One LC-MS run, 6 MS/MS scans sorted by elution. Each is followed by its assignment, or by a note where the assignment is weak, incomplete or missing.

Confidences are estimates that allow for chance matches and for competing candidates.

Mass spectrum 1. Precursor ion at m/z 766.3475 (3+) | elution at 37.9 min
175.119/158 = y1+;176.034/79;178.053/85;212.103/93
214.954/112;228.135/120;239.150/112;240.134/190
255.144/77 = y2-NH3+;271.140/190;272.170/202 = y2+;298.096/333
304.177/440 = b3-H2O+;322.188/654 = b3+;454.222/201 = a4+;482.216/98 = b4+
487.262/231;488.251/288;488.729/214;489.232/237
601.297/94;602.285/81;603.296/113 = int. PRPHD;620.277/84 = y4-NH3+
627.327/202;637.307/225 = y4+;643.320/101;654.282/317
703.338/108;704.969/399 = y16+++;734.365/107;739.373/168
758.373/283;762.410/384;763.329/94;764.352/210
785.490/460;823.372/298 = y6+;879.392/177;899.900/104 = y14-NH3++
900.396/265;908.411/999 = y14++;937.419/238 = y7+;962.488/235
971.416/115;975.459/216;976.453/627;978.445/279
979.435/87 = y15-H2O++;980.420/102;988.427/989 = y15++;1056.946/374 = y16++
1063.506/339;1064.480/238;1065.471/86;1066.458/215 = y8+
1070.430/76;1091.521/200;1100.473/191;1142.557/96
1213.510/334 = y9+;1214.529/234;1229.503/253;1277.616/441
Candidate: AIHC[Carbamidomethyl]PRPHDFENGEYW[Oxidation]PR
Assignment confidence: 0.75

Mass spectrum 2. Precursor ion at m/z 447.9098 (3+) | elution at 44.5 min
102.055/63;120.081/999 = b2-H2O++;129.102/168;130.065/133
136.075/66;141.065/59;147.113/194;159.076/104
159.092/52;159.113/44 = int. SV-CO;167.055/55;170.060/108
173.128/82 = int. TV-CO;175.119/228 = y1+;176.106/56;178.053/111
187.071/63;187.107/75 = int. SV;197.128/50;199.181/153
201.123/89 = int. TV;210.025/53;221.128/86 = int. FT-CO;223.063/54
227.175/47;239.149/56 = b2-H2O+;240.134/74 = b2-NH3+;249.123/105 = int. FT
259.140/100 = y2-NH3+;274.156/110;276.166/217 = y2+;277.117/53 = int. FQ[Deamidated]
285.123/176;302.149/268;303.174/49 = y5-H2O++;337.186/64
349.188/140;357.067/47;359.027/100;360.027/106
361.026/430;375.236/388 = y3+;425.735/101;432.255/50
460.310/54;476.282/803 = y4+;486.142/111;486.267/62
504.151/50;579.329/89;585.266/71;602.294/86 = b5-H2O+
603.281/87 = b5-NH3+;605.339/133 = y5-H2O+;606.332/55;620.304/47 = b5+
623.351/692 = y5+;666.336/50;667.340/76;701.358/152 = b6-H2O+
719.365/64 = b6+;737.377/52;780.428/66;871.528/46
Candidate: QKFQ[Deamidated]SVFTVTR
Assignment confidence: 0.80
Other contenders: Q[Deamidated]KFQSVFTVTR, probability 0.15
From protein: Complement C1q subcomponent subunit C (C1QC, P02747)

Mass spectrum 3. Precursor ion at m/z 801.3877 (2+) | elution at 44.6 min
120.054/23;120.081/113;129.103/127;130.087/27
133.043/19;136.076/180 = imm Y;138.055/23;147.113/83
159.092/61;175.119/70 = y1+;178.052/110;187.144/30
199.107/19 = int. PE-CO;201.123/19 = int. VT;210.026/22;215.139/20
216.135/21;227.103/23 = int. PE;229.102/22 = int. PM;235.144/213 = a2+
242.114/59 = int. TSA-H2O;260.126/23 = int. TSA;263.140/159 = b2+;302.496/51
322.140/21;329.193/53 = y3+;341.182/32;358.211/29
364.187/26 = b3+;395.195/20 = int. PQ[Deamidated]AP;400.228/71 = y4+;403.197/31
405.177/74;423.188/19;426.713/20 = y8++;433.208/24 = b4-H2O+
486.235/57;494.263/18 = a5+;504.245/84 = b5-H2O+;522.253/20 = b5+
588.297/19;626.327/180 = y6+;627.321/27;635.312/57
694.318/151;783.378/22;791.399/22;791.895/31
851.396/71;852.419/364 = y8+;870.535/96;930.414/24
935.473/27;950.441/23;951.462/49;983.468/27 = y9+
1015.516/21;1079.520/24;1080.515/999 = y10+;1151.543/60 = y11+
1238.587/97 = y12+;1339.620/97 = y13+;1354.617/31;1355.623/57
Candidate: YVTSAPMPEPQ[Deamidated]APGR
Assignment confidence: 0.98

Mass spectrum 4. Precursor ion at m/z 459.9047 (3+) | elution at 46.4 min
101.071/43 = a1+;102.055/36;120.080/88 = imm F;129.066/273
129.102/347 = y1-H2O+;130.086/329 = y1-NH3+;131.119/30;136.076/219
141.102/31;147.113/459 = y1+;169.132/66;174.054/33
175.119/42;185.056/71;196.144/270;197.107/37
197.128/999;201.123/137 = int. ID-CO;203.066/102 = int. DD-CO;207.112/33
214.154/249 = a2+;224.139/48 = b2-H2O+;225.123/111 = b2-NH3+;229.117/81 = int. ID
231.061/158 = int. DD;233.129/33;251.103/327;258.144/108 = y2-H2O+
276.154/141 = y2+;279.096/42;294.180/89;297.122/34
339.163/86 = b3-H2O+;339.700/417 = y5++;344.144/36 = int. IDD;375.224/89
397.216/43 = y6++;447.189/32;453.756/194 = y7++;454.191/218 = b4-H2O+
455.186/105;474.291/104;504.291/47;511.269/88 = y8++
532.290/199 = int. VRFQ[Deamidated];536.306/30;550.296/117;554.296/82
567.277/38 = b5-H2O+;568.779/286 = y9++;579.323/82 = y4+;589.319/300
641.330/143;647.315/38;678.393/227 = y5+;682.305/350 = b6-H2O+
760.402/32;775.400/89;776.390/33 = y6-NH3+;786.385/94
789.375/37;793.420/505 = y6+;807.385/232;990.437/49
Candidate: QIDDIDVRFQ[Deamidated]K
Assignment confidence: 0.99
From protein: Apolipoprotein B-100 (APOB, P04114)

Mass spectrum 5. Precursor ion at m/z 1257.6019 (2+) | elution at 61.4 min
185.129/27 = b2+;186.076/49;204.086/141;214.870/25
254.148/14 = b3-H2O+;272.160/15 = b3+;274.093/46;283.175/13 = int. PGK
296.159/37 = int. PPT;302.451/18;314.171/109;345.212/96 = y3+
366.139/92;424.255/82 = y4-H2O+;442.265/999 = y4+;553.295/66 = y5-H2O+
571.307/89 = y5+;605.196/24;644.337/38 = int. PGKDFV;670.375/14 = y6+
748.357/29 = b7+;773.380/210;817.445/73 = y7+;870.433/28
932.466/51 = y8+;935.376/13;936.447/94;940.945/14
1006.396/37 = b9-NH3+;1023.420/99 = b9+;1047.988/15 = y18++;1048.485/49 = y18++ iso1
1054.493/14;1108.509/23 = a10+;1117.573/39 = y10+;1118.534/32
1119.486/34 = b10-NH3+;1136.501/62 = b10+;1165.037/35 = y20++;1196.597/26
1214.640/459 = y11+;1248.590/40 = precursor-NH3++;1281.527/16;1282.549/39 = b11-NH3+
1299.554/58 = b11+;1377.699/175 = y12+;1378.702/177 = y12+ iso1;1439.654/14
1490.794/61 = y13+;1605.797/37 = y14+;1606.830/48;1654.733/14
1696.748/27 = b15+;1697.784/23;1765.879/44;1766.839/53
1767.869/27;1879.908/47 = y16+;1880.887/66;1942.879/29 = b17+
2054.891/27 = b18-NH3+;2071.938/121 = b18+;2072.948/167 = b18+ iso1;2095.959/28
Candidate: IASFSQNC[Carbamidomethyl]DIYPGKDFVQ[Deamidated]PPTK picked at isotope +1
Assignment confidence: 0.90
From protein: Kininogen-1 (KNG1, P01042)

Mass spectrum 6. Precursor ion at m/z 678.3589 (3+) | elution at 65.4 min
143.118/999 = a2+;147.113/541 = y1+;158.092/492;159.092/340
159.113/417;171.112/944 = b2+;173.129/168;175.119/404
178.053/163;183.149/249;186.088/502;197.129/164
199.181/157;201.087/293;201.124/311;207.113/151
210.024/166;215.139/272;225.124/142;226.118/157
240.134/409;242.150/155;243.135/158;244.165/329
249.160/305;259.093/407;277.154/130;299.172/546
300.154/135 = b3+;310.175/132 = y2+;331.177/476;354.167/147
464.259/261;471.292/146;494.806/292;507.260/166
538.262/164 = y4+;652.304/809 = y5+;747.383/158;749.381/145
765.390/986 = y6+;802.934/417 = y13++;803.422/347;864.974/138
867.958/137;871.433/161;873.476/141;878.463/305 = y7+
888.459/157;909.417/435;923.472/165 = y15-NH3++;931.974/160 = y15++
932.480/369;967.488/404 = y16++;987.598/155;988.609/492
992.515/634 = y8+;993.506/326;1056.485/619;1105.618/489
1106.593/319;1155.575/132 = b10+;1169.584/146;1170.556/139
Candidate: VAQ[Deamidated]ELEEKLNILNNNYK
Assignment confidence: 0.60
Other contenders: VAQELEEKLN[Deamidated]ILNNNYK, probability 0.35
From protein: Apolipoprotein L1 (APOL1, O14791)

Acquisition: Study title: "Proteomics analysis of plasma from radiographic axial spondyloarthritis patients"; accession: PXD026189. Sample origin: Homo sapiens. Sample conditions: material: depleted plasma; treatment: adalimumab; clinical group: axial spondyloarthritis, non-responder. Digestion enzyme: trypsin. Analysis was carried out on Q Exactive HF.